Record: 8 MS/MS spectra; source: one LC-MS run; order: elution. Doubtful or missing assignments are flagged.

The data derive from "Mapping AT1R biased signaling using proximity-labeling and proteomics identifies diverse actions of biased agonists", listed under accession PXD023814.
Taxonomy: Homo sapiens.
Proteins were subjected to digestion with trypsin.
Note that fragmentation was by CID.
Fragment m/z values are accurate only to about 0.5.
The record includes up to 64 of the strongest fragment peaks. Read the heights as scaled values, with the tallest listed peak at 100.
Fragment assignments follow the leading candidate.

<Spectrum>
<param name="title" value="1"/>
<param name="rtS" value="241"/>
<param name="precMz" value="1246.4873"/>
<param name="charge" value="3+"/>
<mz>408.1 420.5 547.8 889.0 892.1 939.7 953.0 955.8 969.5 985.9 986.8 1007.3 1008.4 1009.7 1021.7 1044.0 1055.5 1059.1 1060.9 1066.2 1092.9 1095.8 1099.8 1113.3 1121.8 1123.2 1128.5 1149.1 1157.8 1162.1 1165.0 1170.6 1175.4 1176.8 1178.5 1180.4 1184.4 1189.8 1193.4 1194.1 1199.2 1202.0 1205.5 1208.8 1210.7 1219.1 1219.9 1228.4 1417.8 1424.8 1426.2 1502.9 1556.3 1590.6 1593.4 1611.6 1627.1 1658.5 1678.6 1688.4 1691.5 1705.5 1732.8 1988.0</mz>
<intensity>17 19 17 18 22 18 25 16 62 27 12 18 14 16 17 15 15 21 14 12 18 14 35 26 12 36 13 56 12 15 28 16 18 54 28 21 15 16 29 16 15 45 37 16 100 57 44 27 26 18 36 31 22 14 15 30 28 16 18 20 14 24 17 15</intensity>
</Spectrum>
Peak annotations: no ion series assigned
Rank 1: unidentified

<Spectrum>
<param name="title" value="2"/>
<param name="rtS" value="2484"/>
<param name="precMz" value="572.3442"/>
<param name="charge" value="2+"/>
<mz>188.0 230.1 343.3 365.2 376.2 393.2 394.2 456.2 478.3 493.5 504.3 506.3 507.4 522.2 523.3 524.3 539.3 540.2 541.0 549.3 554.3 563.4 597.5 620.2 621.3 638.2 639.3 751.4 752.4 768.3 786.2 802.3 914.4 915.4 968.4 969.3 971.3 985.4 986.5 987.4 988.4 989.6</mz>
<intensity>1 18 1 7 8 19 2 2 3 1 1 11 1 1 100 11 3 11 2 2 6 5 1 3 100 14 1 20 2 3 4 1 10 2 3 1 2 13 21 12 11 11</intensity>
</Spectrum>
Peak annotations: no ion series assigned
Rank 1: no reliable match

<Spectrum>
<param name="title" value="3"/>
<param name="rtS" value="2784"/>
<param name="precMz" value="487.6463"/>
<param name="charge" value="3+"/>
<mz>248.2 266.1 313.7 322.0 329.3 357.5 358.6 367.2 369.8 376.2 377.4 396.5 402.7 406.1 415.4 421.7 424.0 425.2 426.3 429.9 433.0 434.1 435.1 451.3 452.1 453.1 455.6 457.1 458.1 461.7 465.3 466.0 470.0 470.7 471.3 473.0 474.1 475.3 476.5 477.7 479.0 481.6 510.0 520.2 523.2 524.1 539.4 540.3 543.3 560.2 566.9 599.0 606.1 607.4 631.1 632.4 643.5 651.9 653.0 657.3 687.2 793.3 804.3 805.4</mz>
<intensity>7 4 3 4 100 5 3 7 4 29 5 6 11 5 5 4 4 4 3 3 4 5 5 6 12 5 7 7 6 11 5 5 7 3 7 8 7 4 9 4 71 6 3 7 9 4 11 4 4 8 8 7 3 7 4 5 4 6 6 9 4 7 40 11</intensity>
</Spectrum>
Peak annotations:
376.2 → y(1)
657.3 → y(4)
329.3 → y(4)^2+
461.7 → y(7)^2+
539.4 → b(3)
804.3 → b(6)
402.7 → b(6)^2+
377.4 → y(1) isotope
540.3 → b(3) isotope
805.4 → b(6) isotope
Rank 1: [+229.1629]-LPVPPAPPSK[+229.1629], 50%

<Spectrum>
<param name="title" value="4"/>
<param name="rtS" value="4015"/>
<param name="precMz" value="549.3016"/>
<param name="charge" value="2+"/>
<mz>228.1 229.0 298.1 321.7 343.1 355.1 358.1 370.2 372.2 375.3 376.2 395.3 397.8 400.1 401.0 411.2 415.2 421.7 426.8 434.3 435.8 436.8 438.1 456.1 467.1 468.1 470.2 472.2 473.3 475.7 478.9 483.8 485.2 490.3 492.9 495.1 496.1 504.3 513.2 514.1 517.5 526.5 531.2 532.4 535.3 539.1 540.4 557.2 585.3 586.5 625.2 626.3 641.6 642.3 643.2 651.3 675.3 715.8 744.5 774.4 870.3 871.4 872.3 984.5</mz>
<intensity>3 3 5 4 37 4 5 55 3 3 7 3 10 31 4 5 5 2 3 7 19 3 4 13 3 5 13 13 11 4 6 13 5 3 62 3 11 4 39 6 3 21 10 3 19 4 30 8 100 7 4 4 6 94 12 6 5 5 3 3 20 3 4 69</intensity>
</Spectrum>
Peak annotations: no ion series assigned
Rank 1: unidentified

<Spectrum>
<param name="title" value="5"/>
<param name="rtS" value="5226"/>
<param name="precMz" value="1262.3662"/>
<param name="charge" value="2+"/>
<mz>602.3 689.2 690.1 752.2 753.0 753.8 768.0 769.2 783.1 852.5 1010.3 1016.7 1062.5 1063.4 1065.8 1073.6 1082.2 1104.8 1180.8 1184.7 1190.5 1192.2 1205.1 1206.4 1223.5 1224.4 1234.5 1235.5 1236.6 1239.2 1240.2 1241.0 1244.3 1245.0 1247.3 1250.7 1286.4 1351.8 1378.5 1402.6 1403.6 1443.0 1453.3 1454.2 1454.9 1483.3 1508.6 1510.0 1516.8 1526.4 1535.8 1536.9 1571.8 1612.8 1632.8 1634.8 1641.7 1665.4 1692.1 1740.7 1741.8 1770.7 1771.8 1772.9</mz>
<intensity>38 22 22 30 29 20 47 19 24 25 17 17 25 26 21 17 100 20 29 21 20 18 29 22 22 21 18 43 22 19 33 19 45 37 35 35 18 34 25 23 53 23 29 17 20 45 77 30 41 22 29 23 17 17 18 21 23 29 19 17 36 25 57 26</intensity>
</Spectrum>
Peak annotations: no ion series assigned
Rank 1: unidentified

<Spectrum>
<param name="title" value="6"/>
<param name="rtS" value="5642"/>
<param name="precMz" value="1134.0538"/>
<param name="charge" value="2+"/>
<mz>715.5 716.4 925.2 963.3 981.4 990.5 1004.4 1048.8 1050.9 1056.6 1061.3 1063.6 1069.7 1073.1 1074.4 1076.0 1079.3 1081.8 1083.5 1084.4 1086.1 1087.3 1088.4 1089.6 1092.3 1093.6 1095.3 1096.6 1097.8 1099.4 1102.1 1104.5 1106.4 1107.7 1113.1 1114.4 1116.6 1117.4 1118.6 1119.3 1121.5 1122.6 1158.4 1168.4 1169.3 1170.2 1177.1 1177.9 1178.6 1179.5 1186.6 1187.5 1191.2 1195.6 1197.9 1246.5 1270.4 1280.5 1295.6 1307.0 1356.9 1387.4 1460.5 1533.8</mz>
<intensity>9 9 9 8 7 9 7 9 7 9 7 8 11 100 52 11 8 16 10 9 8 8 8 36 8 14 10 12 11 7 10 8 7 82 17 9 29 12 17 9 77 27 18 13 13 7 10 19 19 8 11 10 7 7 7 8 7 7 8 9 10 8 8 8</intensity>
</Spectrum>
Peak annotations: no ion series assigned
Rank 1: unknown

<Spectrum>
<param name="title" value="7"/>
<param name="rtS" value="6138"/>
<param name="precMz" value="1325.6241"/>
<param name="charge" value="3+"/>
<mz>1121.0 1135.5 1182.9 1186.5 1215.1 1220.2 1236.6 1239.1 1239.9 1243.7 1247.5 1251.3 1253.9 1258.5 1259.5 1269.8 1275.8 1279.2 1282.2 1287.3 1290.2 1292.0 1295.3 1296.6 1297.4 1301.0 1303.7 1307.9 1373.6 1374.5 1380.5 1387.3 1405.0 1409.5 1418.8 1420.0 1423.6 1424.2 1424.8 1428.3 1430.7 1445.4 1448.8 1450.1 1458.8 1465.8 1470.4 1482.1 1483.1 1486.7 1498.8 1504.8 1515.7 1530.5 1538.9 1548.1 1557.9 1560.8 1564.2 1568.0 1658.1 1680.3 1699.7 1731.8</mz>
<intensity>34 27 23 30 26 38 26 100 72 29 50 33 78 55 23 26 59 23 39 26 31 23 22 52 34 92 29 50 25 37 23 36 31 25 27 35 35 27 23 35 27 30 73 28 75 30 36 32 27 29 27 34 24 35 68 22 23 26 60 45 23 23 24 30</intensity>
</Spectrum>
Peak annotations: no ion series assigned
Rank 1: unassigned

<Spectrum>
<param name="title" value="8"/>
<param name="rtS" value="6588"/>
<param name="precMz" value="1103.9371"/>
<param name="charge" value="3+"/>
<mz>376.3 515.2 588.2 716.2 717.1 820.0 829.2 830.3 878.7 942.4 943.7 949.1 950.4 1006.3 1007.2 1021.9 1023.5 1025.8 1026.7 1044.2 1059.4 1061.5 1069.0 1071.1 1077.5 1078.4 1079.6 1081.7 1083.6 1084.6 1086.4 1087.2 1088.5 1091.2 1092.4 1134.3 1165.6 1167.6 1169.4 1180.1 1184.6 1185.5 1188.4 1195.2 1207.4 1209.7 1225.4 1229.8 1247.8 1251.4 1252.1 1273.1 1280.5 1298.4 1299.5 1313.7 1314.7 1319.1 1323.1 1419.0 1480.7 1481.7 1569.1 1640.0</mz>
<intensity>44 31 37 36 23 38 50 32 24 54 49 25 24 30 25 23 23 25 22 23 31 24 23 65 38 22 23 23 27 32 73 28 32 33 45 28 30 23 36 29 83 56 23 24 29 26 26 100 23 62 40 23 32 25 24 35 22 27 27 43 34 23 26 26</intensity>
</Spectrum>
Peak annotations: no ion series assigned
Rank 1: none found